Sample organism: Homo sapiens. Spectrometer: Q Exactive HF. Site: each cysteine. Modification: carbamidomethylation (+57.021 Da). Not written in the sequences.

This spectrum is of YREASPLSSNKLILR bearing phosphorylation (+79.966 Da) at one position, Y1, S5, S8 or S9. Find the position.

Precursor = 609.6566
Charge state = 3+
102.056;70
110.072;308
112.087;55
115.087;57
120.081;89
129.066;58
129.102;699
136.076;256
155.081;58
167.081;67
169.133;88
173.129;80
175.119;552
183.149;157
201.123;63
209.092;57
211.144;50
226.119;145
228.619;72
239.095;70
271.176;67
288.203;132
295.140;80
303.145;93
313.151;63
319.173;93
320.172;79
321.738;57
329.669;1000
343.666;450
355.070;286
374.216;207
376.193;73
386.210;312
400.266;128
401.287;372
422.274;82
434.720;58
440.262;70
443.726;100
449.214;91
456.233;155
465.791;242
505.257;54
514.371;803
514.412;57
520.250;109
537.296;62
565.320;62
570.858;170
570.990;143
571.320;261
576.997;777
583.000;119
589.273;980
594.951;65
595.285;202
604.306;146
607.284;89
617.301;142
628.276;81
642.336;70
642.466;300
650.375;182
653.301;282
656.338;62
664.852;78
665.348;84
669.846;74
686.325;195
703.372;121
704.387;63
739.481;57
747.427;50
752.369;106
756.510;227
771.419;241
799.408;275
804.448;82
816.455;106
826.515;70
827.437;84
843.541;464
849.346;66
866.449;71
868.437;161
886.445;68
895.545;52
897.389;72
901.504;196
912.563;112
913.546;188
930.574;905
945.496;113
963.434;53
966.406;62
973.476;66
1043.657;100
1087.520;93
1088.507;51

YREAS[+79.9663]PLSSNKLILR, with S5 as the site. A modification at S5 accounts for y8^2+ at 465.791, y10^2+ at 570.858 and y8 at 930.574, whereas one at S8 does not. ion(s): b2 at 320.172 and b4 at 520.250 | fits: S5 | does not fit: Y1. S5, not S9, is consistent with y8^2+ at 465.791, y7 at 843.541 and y8 at 930.574.

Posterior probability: 99%
What each peak is: 175.119 is y1 | 288.203 is y2 | 401.287 is y3 | 514.371 is y4 | 642.466 is y5 | 321.738 is y5^2+ | 756.510 is y6 | 843.541 is y7 | 422.274 is y7^2+ | 930.574 is y8 | 465.791 is y8^2+ | 1043.657 is y9 | 570.858 is y10^2+ | 320.172 is b2 | 449.214 is b3 | 520.250 is b4 | 897.389 is b7 | 271.176 is y2-NH3 | 739.481 is y6-NH3 | 826.515 is y7-NH3 | 912.563 is y8-H2O | 913.546 is y8-NH3 | 303.145 is b2-NH3 | 589.273 is b5-H3PO4 | 295.140 is b5-H3PO4^2+ | 686.325 is b6-H3PO4 | 343.666 is b6-H3PO4^2+ | 799.408 is b7-H3PO4 | 886.445 is b8-H3PO4 | 966.406 is b8-H2O | 443.726 is b8-H3PO4^2+ | 973.476 is b9-H3PO4 | 1087.520 is b10-H3PO4 | 664.852 is b12-H3PO4^2+ | 576.997 is p-H3PO4^3+ | 173.129 is int(LS-CO) | 183.149 is int(PL-CO) | 201.123 is int(LS) | 211.144 is int(PL) | 102.056 is imm. E | 112.087 is imm. R-NH3 | 136.076 is imm. Y | 665.348 is b12-H3PO4^2+ 13C | 1088.507 is b10-H3PO4 13C